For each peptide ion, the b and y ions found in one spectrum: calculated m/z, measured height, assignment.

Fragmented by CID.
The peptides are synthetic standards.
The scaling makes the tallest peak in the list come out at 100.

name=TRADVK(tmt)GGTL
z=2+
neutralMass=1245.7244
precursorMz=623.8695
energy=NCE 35
       M/Z       Int. assignment
   258.156         12         b2
   329.193          7         b3
   347.193          3         y4
   444.220        100         b4
   450.777         18     b6(2+)
   479.288         13     b7(2+)
   495.295          3     y8(2+)
   507.798         15     b8(2+)
   543.289         12         b5
   558.322         30     b9(2+)
   573.346          8     y9(2+)
   704.450         23         y5
   803.519         98         y6
   900.546          3         b6
   918.546         10         y7
   989.583         27         y8
$$$$

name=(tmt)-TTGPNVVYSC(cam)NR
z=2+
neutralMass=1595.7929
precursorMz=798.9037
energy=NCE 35
       M/Z       Int. assignment
   289.162          4         y2
   331.218         37         b1
   399.682          1     y6(2+)
   432.266         40         b2
   449.193         11         y3
   489.287         32         b3
   506.237          1     y8(2+)
   536.225         26         y4
   554.764          1     y9(2+)
   586.340          2         b4
   633.798          2    y11(2+)
   699.288         56         y5
   700.383         72         b5
   897.425         17         y7
   898.520        100         b7
  1011.468          5         y8
  1061.583         51         b8
  1108.520         46         y9
  1148.615         21         b9
  1165.542         64        y10
  1266.590         68        y11
  1308.646          7        b10
  1422.688         19        b11
$$$$

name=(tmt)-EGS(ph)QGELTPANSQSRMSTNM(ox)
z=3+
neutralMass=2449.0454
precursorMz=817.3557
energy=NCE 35
       M/Z       Int. assignment
   280.096          4         y2
   359.213          5         b1
   381.144          7         y3
   421.678          1     y7(2+)
   468.176          6         y4
   485.708          6     y8(2+)
   529.224          6     y9(2+)
   586.245         10    y10(2+)
   599.216         21         y5
   621.764          4    y11(2+)
   670.290         99    y12(2+)
   711.291         11         b4
   720.814         35    y13(2+)
   755.317         31         y6
   768.313        100         b5
   777.356         46    y14(2+)
   841.877          1    y15(2+)
   842.349         13         y7
   870.388          1    y16(2+)
   897.355         17         b6
   926.425         26    b15(2+)
   934.417          6    y17(2+)
   970.408          4         y8
   991.946         53    b16(2+)
  1010.439         13         b7
  1017.916          6    y18(2+)
  1035.462         24    b17(2+)
  1057.440          6         y9
  1085.985          5    b18(2+)
  1111.487         16         b8
  1143.007         31    b19(2+)
  1171.483          7        y10
  1242.520          2        y11
  1279.577          3        b10
  1339.573          8        y12
  1393.620          3        b11
  1440.621          2        y13
$$$$

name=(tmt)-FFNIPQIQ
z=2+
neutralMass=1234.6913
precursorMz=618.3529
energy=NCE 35
       M/Z       Int. assignment
   260.160          8         y2
   485.272        100         y4
   524.307          2         b2
   598.356          2         y5
   638.350          2         b3
   712.399          1         y6
   751.434        100         b4
   976.545         23         b6
  1089.629         30         b7
$$$$

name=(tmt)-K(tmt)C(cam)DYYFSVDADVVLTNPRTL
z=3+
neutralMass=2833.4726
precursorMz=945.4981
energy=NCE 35
       M/Z       Int. assignment
   431.746         33     b3(2+)
   486.303         12         y4
   513.278          7     b4(2+)
   587.428          4         b1
   594.810         14     b5(2+)
   599.843          1    y11(2+)
   600.346         15         y5
   657.357          5    y12(2+)
   668.344         18     b6(2+)
   701.394         27         y6
   706.891          3    y13(2+)
   711.860         13     b7(2+)
   747.459          3         b2
   750.407          2    y14(2+)
   761.394         12     b8(2+)
   814.478         46         y7
   818.908         54     b9(2+)
   823.941         11    y15(2+)
   854.426         14    b10(2+)
   862.486         14         b3
   911.940        100    b11(2+)
   913.547         48         y8
   961.474         52    b12(2+)
  1011.008         53    b13(2+)
  1012.615         31         y9
  1025.549          3         b4
  1067.550         13    b14(2+)
  1118.074         14    b15(2+)
  1127.642         15        y10
  1175.095          8    b16(2+)
  1188.612          5         b5
  1198.679         19        y11
  1223.622          1    b17(2+)
  1301.672          1    b18(2+)
  1313.706         18        y12
  1335.681          4         b6
  1412.774          4        y13
  1422.713          1         b7
  1499.806          7        y14
  1521.781          1         b8
  1646.875          2        y15
  1973.001          4        y17
$$$$

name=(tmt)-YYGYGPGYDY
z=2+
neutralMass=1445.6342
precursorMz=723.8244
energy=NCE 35
       M/Z       Int. assignment
   297.108         22         y2
   393.234          8         b1
   460.171          5         y3
   517.193          2         y4
   556.297         15         b2
   613.318          8         b3
   614.246         56         y5
   671.267         92         y6
   776.382        100         b4
   833.403         83         b5
   834.330         28         y7
   891.352         14         y8
   987.477         29         b7
  1054.415          8         y9
  1150.541         63         b8
  1265.568         15         b9
$$$$

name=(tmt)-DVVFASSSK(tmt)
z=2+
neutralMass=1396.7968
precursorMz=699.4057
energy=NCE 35
       M/Z       Int. assignment
   319.190          1     y4(2+)
   345.197         73         b1
   376.276         15         y1
   428.242          1     y6(2+)
   444.266         75         b2
   463.308         22         y2
   477.777          1     y7(2+)
   527.311          8     y8(2+)
   543.334         98         b3
   550.340         41         y3
   637.372         72         y4
   708.409         43         y5
   761.440         43         b5
   848.472         24         b6
   855.477        100         y6
   935.504          8         b7
   954.546         49         y7
  1022.536          3         b8
  1053.614         24         y8
$$$$

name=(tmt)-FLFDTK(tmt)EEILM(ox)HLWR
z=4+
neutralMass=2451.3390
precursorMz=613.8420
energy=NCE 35
       M/Z       Int. assignment
   175.119          2         y1
   237.645          1     y3(2+)
   306.174         11     y4(2+)
   328.853          3     y7(3+)
   361.198         15         y2
   371.867          3     y8(3+)
   377.239          4         b1
   379.692          4     y5(2+)
   436.234          9     y6(2+)
   474.282         25         y3
   490.323         15         b2
   492.776         21     y7(2+)
   533.967          5    y10(3+)
   557.297         17     y8(2+)
   567.650         31    y11(3+)
   605.865         34     b6(2+)
   637.391          5         b3
   655.015          3    y13(3+)
   660.362         16    b12(3+)
   670.387         25     b7(2+)
   698.057         21    b13(3+)
   734.908        100     b8(2+)
   752.418         24         b4
   758.377         16         y5
   760.083          7    b14(3+)
   791.450         40     b9(2+)
   800.448          4    y10(2+)
   847.992         16    b10(2+)
   850.971          3    y11(2+)
   871.461         15         y6
   908.485          2    y12(2+)
   921.510         20    b11(2+)
   982.019          2    y13(2+)
   984.545          5         y7
  1113.587          2         y8
$$$$

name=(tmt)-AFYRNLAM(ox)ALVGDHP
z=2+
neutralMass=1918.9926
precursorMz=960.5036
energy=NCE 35
       M/Z       Int. assignment
   301.207          1         b1
   425.178          3         y4
   448.276          2         b2
   524.246          3         y5
   606.823          1     b8(2+)
   611.339          2         b3
   637.330          4         y6
   642.342          4     b9(2+)
   655.338          2    y12(2+)
   698.884          9    b10(2+)
   708.367          5         y7
   736.869          2    y13(2+)
   748.418         11    b11(2+)
   767.440          2         b4
   776.929          4    b12(2+)
   810.404          2    y14(2+)
   834.443        100    b13(2+)
   855.403          4         y8
   881.483         23         b5
   902.972         84    b14(2+)
   926.440          3         y9
   994.567          3         b6
  1065.604          6         b7
  1212.640          1         b8
  1283.677          4         b9
  1396.761          3        b10
  1495.829          8        b11
  1552.851          2        b12
  1619.800          2        y14
  1667.878         11        b13
$$$$

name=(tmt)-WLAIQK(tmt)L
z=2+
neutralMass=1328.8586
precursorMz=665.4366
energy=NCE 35
       M/Z       Int. assignment
   416.250         48         b1
   457.815          1     y6(2+)
   489.360         22         y2
   529.334         46         b2
   599.889         92     b6(2+)
   600.371        100         b3
   617.418         41         y3
   713.455         29         b4
   730.502         41         y4
   801.540         70         y5
   841.513         19         b5
   914.624         67         y6
$$$$

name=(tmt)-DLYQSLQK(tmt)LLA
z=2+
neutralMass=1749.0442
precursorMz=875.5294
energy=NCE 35
       M/Z       Int. assignment
   345.197         11         b1
   458.281          8         b2
   621.345          9         b3
   673.481          8         y4
   703.434          7    y10(2+)
   717.922         67     b8(2+)
   749.403         11         b4
   774.464        100     b9(2+)
   801.540          7         y5
   831.006         91    b10(2+)
   836.435          8         b5
   914.624          5         y6
   949.519          5         b6
  1001.656         11         y7
  1077.578          9         b7
  1129.714          9         y8
  1292.778          8         y9
  1405.862          6        y10
$$$$

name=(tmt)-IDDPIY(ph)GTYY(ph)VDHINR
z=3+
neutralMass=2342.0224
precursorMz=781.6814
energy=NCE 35
       M/Z       Int. assignment
   270.156          3     y4(2+)
   289.162          6         y2
   343.254         20         b1
   377.204         18     y6(2+)
   402.246         17         y3
   458.281         36         b2
   498.719          8     y7(2+)
   539.305         25         y4
   573.308        100         b3
   580.250         34     y8(2+)
   630.774         20     y9(2+)
   654.332         28         y5
   659.285         34    y10(2+)
   670.361         25         b4
   753.400         45         y6
   783.445          3         b5
   837.342         19    y12(2+)
   885.868         46    y13(2+)
   943.382         11    y14(2+)
   971.399         11    b13(2+)
   996.430         27         y7
  1000.895          7    y15(2+)
  1026.475         24         b6
  1027.941         19    b14(2+)
  1083.496         12         b7
  1084.963         18    b15(2+)
  1159.493         14         y8
  1184.544          6         b8
  1260.541          2         y9
  1317.562          6        y10
  1347.607          3         b9
  1560.592          2        y11
  1590.637          1        b10
$$$$

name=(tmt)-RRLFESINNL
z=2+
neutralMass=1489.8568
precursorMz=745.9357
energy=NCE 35
       M/Z       Int. assignment
   386.271          3         b1
   466.287         21     b5(2+)
   509.803          2     b6(2+)
   542.372          4         b2
   560.304          1         y5
   566.345          4     b7(2+)
   623.367         10     b8(2+)
   655.456          1         b3
   680.388         22     b9(2+)
   689.346        100         y6
   802.525          2         b4
   931.568          5         b5
  1105.600          4         y9
$$$$

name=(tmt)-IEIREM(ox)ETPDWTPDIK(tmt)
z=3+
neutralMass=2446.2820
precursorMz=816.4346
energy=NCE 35
       M/Z       Int. assignment
   343.254          3         b1
   351.223          3     y4(2+)
   376.276         10         y1
   472.297         10         b2
   489.360         55         y2
   573.805          7     b7(2+)
   600.827          7     y8(2+)
   624.329          7     b8(2+)
   651.351          7     y9(2+)
   701.440         45         y4
   730.369        100    b10(2+)
   741.482          7         b4
   789.390         34    y11(2+)
   802.487         21         y5
   823.408          7    b11(2+)
   873.932         31    b12(2+)
   979.972         41    b14(2+)
   988.567         59         y6
  1053.025          7    y15(2+)
  1146.603         21         b7
  1301.694          3         y9
$$$$